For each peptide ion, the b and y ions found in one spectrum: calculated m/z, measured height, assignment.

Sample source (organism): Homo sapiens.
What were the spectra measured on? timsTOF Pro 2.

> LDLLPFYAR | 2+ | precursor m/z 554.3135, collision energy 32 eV
229.118 29 b2
342.202 29 b3
409.219 39 y3
455.286 33 b4
556.288 29 y4
653.341 100 y5
766.425 26 y6
879.509 29 y7
994.536 21 y8

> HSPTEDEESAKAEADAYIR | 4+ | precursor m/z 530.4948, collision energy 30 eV
288.203 94 y2
423.199 93 b4
451.266 78 y3
518.775 68 y9++
522.303 76 y4
552.241 48 b5
597.809 67 y11++
637.330 64 y5
667.268 54 b6
708.367 47 y6
796.311 49 b7
837.410 33 y7
908.447 100 y8
925.353 29 b8
1012.385 32 b9

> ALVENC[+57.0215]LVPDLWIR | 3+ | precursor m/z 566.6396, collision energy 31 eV
284.197 51 b3
400.227 39 y6++
506.303 52 y8++
587.366 45 y4
643.340 50 y10++
702.393 32 y5
799.446 100 y6

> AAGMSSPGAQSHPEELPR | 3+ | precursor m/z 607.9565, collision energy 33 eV
272.172 33 y2
331.143 5 b4
385.256 46 y3
418.175 48 b5
439.230 71 y7++
505.208 43 b6
514.298 63 y4
582.294 74 y10++
590.264 25 b13++
610.805 52 y11++
643.341 8 y5
659.331 100 y12++
702.847 58 y13++
719.307 39 b15++
740.394 50 y6
746.363 96 y14++
811.883 45 y15++
840.394 60 y16++
858.377 19 b10
875.912 54 y17++
877.453 23 y7
964.485 23 y8
1092.543 21 y9
1220.602 55 y11
1317.655 35 y12

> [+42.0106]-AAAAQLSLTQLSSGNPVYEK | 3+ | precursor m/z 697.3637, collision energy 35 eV
256.129 85 b3
327.166 93 b4
439.219 74 y3
455.225 32 b5
568.309 100 b6
611.309 57 y11++
635.340 89 y5
655.341 34 b7
718.375 66 y13++
806.404 65 y7
818.433 73 y15++
882.462 60 y16++
893.436 31 y8
980.468 81 y9
1093.552 50 y10
1110.615 59 b11

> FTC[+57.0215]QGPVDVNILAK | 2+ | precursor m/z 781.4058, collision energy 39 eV
249.123 79 b2
331.234 60 y3
409.154 75 b3
537.213 100 b4
558.361 64 y5
594.234 45 b5
657.429 59 y6
772.456 57 y7
790.355 57 b7
968.578 44 y9
1025.599 68 y10
1153.658 80 y11
1231.578 59 b11
1313.688 35 y12
1414.736 54 y13

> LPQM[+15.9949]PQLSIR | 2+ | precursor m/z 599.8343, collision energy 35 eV
288.203 35 y2
339.203 32 b3
375.235 50 y3
486.238 39 b4
488.319 92 y4
616.378 46 y5
711.349 32 b6
713.430 100 y6
860.466 34 y7
988.524 18 y8

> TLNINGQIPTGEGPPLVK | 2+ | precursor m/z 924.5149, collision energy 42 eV
329.182 56 b3
442.266 31 b4
456.318 52 y4
553.371 69 y5
556.309 58 b5
610.392 33 y6
613.330 61 b6
739.435 46 y7
741.389 26 b7
796.456 53 y8
854.473 59 b8
951.526 39 b9
994.557 100 y10
1052.573 35 b10
1107.641 47 y11
1109.595 68 b11
1238.638 31 b12
1392.712 21 b14
1406.764 57 y14

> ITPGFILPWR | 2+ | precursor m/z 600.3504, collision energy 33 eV
361.198 51 y2
458.251 100 y3
571.335 63 y4
629.366 43 b6
684.419 86 y5
742.450 48 b7
831.488 96 y6
888.509 78 y7
985.562 95 y8
1086.609 10 y9

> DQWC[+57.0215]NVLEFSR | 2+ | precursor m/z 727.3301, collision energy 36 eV
244.093 26 b2
262.151 35 y2
409.219 26 y3
430.172 21 b3
538.262 37 y4
590.203 26 b4
651.346 100 y5
704.246 6 b5
750.414 9 y6
803.314 17 b6
864.457 34 y7
916.398 16 b7
1024.488 15 y8
1045.441 10 b8
1192.509 11 b9
1210.567 18 y9